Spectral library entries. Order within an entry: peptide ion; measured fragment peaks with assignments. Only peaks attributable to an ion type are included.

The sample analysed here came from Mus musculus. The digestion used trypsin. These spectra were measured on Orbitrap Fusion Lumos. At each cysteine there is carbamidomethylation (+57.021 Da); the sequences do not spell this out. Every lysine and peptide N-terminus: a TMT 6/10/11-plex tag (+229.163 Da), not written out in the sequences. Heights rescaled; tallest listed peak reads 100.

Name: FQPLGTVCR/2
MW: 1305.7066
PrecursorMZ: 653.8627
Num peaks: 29
120.081 6 immonium F
133.043 7 immonium C(cam)
158.093 8 y1-NH3
175.119 28 y1
230.171 100 intact tag
268.166 4 PLG internal
318.124 20 y2-NH3
335.150 5 y2
349.245 21 a1
369.214 7 PLGT internal
377.239 37 b1
417.192 4 y3-NH3
477.303 14 a2
505.298 52 b2
592.288 7 y5
687.440 4 a4
705.373 6 y6
715.435 8 b4
772.456 12 b5
784.416 3 y7-H2O
785.400 8 y7-NH3
802.425 37 y7
845.509 7 a6
855.494 7 b6-H2O
873.503 12 b6
912.472 3 y8-H2O
913.460 6 y8-NH3
930.484 10 y8
972.573 4 b7
Reliability: almost certain

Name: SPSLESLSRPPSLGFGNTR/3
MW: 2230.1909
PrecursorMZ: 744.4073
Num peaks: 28
120.081 17 immonium F
158.093 8 y1-NH3
175.119 27 y1
230.171 100 intact tag
259.141 4 y2-NH3
289.208 20 a1
317.203 25 b1
395.230 4 PPSL internal
427.220 6 PSLE internal
501.289 12 b3
523.277 7 y10 2+
586.377 5 a4
593.839 7 b9 2+
614.374 11 b4
651.325 7 y6
738.738 6 precursor-NH3 3+
764.406 7 y7
812.441 4 b6-H2O
819.459 6 b14 2+
830.450 15 b6
851.438 6 y8
948.494 14 y9
958.010 6 y18 2+
1027.539 6 y10-H2O
1045.547 49 y10
1271.657 6 y12-NH3
1272.661 9 y12-NH3 iso1
1471.773 4 y14-NH3
Reliability: almost certain

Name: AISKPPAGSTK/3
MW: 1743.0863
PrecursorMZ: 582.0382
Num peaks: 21
230.171 100 intact tag
273.213 12 a1
301.208 27 b1
376.277 16 y1
386.297 7 a2
414.292 16 b2
429.795 19 b4 2+
443.765 10 y7 2+
477.325 5 y2
501.324 13 b3
564.358 7 y3
621.378 16 y4
665.911 3 y9 2+
666.412 5 y9 2+ iso1
692.416 8 y5
722.453 4 y10 2+
722.954 5 y10 2+ iso1
789.469 24 y6
858.582 4 b4
868.510 4 y7-H2O
886.521 55 y7
Reliability: almost certain